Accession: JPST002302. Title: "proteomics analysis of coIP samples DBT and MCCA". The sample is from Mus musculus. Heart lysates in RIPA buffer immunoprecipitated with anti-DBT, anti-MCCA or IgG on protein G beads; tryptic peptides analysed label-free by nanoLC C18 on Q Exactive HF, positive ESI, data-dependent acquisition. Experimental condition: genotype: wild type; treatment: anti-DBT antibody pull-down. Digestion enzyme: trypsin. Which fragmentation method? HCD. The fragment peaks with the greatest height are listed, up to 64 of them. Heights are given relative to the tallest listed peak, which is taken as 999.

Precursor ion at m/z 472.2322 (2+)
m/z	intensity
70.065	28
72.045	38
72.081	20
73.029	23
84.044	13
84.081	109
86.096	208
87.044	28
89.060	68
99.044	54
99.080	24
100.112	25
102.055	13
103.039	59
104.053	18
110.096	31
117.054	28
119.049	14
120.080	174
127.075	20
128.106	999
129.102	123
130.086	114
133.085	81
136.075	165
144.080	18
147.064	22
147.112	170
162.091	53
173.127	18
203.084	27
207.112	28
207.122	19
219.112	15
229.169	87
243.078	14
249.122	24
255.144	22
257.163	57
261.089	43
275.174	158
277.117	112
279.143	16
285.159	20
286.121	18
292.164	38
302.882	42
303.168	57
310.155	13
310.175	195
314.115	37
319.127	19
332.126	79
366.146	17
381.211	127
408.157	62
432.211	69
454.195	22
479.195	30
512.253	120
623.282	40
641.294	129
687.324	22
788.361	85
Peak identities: y1 +K 147.112 | y2 +Y 310.175 | y3 +A 381.211 | y4 +M 512.253 | y5 +E 641.294 | y6 +F 788.361 | b2 +[+42.0106]-LF 303.168 | b3 +E 432.211 | y1-H2O 129.102 | y1-NH3 130.086 | y2-H2O 292.164 | y5-H2O 623.282 | b2-H2O 285.159 | a1 128.106 | a2 275.174 | MA internal 203.084 | EM-H2O internal 243.078 | FE-CO internal 249.122 | EM internal 261.089 | FE internal 277.117 | EMA-H2O internal 314.115 | EMA internal 332.126 | MAY internal 366.146 | FEM internal 408.157 | FEMA internal 479.195 | imm E-H2O 84.044 | imm K-NH3 84.081 | imm L/I 86.096 | imm E 102.055 | imm M 104.053 | imm F 120.080 | imm Y 136.075
Top candidate: [+42.0106]-LFEMAYK 85%
Modifications: acetylation on the N-terminus
Monoisotopic mass: 942.4521 Da
Intensity explained: 78%
Cleavages seen: 6 of 6
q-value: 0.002
Taxon: Mus musculus
Measured neutral mass: 942.450 Da
Residues the ladder does not order: none